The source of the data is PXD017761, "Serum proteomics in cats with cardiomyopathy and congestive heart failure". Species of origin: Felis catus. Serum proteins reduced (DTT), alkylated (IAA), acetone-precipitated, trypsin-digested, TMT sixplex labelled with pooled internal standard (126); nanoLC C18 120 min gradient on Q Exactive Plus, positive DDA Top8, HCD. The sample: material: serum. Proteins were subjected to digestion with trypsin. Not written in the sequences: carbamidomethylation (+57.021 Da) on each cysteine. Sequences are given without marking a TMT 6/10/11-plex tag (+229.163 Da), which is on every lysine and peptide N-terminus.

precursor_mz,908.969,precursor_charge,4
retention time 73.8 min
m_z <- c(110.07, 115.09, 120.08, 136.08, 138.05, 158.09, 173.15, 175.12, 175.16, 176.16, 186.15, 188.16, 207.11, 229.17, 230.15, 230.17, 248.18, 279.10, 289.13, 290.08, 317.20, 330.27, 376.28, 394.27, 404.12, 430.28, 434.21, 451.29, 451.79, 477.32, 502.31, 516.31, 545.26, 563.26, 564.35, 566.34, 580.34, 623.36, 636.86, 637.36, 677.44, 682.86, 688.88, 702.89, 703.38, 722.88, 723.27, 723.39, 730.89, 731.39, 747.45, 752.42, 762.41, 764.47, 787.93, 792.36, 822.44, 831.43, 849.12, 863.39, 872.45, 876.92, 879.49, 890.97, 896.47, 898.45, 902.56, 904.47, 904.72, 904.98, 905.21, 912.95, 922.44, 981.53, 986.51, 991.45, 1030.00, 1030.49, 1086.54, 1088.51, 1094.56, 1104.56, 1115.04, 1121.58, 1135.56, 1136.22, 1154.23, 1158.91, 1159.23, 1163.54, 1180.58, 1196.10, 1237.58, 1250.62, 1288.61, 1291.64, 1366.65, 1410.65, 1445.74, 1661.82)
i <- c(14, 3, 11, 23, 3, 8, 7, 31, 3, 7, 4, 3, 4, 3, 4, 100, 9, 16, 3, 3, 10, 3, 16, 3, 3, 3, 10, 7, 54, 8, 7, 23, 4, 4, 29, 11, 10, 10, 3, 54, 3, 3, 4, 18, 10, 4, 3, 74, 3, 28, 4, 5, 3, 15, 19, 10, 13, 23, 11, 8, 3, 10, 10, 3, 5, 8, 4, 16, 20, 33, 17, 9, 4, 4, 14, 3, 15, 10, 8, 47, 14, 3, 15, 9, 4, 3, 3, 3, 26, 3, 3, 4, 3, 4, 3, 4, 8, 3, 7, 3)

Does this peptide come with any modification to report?
None to report.

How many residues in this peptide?
A total of 25 residues.

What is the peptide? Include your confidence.
  SLKDEQNMGLSFYTDKPQATQEQMR - very strong

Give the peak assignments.
120.08 = imm F; 136.08 = imm Y; 158.09 = y1-NH3; 175.12 = y1; 230.17 = intact tag; 289.13 = y2-NH3; 317.20 = b1; 394.27 = b3++; 430.28 = b2; 434.21 = y3; 451.79 = b4++; 516.31 = b5++; 545.26 = y4-H2O; 563.26 = y4; 580.34 = b6++; 637.36 = b7++; 702.89 = b8++; 722.88 = b9-NH3++; 723.39 = y10++; 731.39 = b9++; 787.93 = b10++; 792.36 = y6; 822.44 = b11-H2O++; 831.43 = y12++; 849.12 = b16+++; 863.39 = y7; 896.47 = b12-NH3++; 902.56 = b4; 904.47 = precursor-H2O++++; 904.72 = precursor-NH3++++; 904.98 = b12++; 912.95 = y13++; 981.53 = b20+++; 986.51 = b13++; 991.45 = y8; 1030.00 = y15++; 1086.54 = y16++; 1088.51 = y9; 1094.56 = b15++; 1115.04 = y17++; 1180.58 = y18++; 1237.58 = y19++; 1661.82 = y12

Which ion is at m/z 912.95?
At m/z 912.95: y13++, corresponding to the last 13 residues (YTDKPQATQEQMR), charge 2+.